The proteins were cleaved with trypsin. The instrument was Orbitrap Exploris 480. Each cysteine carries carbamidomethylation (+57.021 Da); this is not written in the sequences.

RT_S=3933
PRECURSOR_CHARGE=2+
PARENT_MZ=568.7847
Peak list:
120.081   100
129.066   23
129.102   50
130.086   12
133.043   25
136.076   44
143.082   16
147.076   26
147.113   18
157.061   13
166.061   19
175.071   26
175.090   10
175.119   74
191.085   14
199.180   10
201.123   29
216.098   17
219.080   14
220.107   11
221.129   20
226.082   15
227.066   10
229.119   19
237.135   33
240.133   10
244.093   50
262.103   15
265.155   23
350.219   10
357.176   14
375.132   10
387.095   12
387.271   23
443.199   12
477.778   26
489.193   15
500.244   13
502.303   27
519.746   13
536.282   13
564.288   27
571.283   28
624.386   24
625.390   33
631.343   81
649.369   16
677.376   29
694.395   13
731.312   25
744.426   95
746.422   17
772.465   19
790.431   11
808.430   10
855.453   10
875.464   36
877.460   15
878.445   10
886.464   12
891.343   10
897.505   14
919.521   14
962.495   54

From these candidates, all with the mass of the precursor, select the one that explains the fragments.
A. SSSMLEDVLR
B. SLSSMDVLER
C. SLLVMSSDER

Best fit: A
Matched b and y ions: 8 for A, 3 for B and 3 for C.

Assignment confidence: confident, 99%
Ions assigned:
mz,ion
147.08,a(2)
157.06,b(2)-H2O
175.07,b(2)
175.12,y(1)
244.09,b(3)-H2O
262.10,b(3)
375.13,b(4)-H2O
387.27,y(3)
631.34,y(5)
744.43,y(6)
875.46,y(7)
962.50,y(8)